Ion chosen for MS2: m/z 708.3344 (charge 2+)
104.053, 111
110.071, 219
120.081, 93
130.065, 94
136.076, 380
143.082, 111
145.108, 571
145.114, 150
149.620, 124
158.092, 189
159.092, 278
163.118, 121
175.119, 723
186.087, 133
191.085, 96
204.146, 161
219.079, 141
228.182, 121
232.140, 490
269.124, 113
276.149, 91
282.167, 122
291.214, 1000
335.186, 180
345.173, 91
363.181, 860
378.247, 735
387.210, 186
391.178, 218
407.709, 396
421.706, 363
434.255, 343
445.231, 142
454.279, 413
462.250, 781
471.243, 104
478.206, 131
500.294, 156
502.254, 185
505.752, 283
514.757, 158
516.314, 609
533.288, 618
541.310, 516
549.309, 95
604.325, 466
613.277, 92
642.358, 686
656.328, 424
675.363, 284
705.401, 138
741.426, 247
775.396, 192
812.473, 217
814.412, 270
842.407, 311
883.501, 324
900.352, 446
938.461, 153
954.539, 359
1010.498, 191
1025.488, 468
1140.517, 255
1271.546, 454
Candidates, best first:
1. [+144.1021]-MDSYGSDLVER | 0.99
Modifications: an iTRAQ 4-plex tag on the N-terminus | Elemental formula: C56[13C]3H94N15[15N]O22S | Theoretical neutral mass: 1414.6520 Da | Bonds covered: 6 of 10 | Species: Mus musculus | Measured neutral mass: 1414.654 Da | Cleavage: one end was not made by the enzyme | Order not shown by the fragments: G5-D7, L8-E10
Fragment matches:
104.053, 111 <imm M>
110.071, 219 <n/a>
120.081, 93 <n/a>
130.065, 94 <n/a>
136.076, 380 <imm Y>
143.082, 111 <n/a>
145.108, 571 <cleaved tag>
145.114, 150 <n/a>
149.620, 124 <n/a>
158.092, 189 <y1-17>
159.092, 278 <n/a>
163.118, 121 <n/a>
175.119, 723 <y1>
186.087, 133 <n/a>
191.085, 96 <n/a>
204.146, 161 <n/a>
219.079, 141 <n/a>
228.182, 121 <n/a>
232.140, 490 <n/a>
269.124, 113 <n/a>
276.149, 91 <b1>
282.167, 122 <n/a>
291.214, 1000 <n/a>
335.186, 180 <n/a>
345.173, 91 <n/a>
363.181, 860 <a2>
378.247, 735 <n/a>
387.210, 186 <n/a>
391.178, 218 <b2>
407.709, 396 <n/a>
421.706, 363 <n/a>
434.255, 343 <n/a>
445.231, 142 <n/a>
454.279, 413 <n/a>
462.250, 781 <n/a>
471.243, 104 <n/a>
478.206, 131 <b3>
500.294, 156 <n/a>
502.254, 185 <n/a>
505.752, 283 <n/a>
514.757, 158 <n/a>
516.314, 609 <y4>
533.288, 618 <n/a>
541.310, 516 <n/a>
549.309, 95 <n/a>
604.325, 466 <n/a>
613.277, 92 <n/a>
642.358, 686 <n/a>
656.328, 424 <n/a>
675.363, 284 <n/a>
705.401, 138 <n/a>
741.426, 247 <n/a>
775.396, 192 <y7>
812.473, 217 <n/a>
814.412, 270 <n/a>
842.407, 311 <n/a>
883.501, 324 <n/a>
900.352, 446 <b7>
938.461, 153 <y8>
954.539, 359 <n/a>
1010.498, 191 <n/a>
1025.488, 468 <y9>
1140.517, 255 <y10>
1271.546, 454 <n/a>

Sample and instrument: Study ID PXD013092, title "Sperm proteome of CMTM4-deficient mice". Sample origin: Mus musculus. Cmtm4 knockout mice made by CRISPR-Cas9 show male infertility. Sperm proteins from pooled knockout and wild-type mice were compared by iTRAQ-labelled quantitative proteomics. Digestion of the proteins employed trypsin. Acquired on Q Exactive.